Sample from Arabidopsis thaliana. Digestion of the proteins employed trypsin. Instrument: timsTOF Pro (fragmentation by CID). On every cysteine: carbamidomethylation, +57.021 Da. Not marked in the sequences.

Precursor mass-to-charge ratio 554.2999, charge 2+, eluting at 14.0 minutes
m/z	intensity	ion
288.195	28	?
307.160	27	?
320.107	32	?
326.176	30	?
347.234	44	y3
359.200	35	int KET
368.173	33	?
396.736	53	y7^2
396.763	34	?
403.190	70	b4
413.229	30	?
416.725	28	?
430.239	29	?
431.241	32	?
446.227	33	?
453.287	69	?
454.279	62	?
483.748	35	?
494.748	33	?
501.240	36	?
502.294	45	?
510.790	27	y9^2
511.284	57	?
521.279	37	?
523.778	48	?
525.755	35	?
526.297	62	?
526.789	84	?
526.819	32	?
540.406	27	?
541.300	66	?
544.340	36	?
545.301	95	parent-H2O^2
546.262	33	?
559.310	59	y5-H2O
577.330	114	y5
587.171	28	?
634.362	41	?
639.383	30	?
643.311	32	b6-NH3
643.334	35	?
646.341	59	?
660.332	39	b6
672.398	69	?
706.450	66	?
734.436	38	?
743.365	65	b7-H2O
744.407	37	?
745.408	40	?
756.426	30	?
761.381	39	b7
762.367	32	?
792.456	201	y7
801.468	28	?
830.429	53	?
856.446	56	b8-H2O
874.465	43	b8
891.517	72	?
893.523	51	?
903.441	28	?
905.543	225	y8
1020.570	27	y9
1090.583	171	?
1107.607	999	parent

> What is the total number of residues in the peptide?
10 residues.

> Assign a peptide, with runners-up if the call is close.
SDLSKETLSK
Confidence in the match: almost certain